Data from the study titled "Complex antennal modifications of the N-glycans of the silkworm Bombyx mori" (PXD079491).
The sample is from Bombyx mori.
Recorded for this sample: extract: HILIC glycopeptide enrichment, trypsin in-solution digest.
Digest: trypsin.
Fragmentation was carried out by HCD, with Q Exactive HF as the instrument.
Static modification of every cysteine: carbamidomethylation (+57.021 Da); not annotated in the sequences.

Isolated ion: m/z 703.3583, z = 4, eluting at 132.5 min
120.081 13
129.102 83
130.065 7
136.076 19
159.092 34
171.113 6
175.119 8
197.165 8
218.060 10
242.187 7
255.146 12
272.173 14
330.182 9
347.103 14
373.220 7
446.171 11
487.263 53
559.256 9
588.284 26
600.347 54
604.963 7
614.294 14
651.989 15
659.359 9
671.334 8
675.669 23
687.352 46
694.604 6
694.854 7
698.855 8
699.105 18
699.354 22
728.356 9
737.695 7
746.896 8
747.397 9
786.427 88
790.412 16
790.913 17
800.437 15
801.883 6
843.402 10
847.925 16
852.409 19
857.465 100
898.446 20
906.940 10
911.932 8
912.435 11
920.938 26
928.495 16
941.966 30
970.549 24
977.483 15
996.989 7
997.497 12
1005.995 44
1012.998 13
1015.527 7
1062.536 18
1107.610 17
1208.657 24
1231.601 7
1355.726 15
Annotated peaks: {"b_8": 857.465, "y_6": 786.427, "y_5": 600.347, "y_4": 487.263, "b_6": 687.352, "y_18++": 1005.995, "immonium W": 159.092, "y_16++": 941.966, "b_5": 588.284, "b_17++": 920.938, "y_8": 970.549, "y_10": 1208.657, "b_19+++": 675.669, "p-NH3++++ M+1": 699.354, "y_15++": 898.446, "b_16++": 852.409, "p-NH3++++": 699.105, "y_19++": 1062.536, "y_13++ M+1": 790.913, "y_9": 1107.610, "y_14++": 847.925, "b_9": 928.495, "y_13++": 790.412, "y_11": 1355.726, "b_18+++": 651.989, "b_18++": 977.483, "b_7": 800.437, "y_2": 272.173, "b_17+++": 614.294, "int. GCE": 347.103, "immonium F": 120.081, "b_19++": 1012.998, "y_2-NH3": 255.146, "y_18-H2O++ M+1": 997.497, "int. GCEV": 446.171, "b_17-H2O++ M+1": 912.435, "int. GC": 218.060, "b_16-H2O++": 843.402, "a_6": 659.359, "y_12++ M+1": 747.397, "b_14++": 728.356, "y_1": 175.119, "p-H2O++++": 698.855, "y_12++": 746.896, "b_17-H2O++": 911.932, "y_24++++": 671.334, "y_3": 373.220, "b_10": 1015.527, "b_20+++": 737.695, "y_18-H2O++": 996.989, "b_12": 1231.601, "b_2": 242.187, "int. IG": 171.113, "b_15++": 801.883}
Sequence: KIGCEVLGASTDSHFTHLAWINTPR
How sure: 99%
Modifications: only the fixed ones; Calculated mass: 2809.3970 Da; Explained intensity: 87%; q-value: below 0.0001; Protein match: thioredoxin-dependent peroxiredoxin (692638, A0A8R2G729); Position in protein: 116-140; Order taken from the database: G3-E5